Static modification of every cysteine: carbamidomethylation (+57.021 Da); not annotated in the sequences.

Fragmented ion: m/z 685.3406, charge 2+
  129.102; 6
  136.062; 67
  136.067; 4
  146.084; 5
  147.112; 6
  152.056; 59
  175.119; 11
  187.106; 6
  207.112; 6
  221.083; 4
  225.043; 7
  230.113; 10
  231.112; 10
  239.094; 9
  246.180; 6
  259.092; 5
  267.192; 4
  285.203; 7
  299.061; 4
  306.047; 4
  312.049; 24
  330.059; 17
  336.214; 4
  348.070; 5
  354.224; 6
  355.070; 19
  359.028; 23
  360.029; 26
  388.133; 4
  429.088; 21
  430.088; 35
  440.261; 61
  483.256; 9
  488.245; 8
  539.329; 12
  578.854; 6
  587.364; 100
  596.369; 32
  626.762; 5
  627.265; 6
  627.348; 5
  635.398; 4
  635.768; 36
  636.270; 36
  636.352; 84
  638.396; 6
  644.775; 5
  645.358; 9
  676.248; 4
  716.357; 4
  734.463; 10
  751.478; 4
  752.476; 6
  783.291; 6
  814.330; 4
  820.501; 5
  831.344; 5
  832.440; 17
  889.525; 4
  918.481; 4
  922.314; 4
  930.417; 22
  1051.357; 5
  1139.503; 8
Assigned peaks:
175.119: y1 +R
440.261: y4 +PPA
539.329: y5 +V
638.396: y6 +V
751.478: y7 +L
918.481: y8 +S[Phospho]
285.203: b2 +RK
831.344: b6
930.417: b7 +V
820.501: y8-H3PO4
267.192: b2-H2O
354.224: b3-H3PO4
814.330: b6-NH3
832.440: b7-H3PO4
636.352: precursor-H3PO4²⁺
Proposed sequence: RKS[Phospho]S[Phospho]LVVPPAR, very high, 99%
Elemental formula: C53H98N18O20P2; Matched intensity: 26%; Backbone bonds with an ion: 7 of 10; Residues whose order the peaks leave open: R1-K2, P8-A10

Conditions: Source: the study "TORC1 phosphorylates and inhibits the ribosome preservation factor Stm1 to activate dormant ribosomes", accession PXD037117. Organisms in this study: Saccharomyces cerevisiae and Homo sapiens. Sample details: extract: phosphopeptides (Fe(III)-IMAC enrichment). Measurements were performed with Orbitrap Fusion Lumos as the instrument.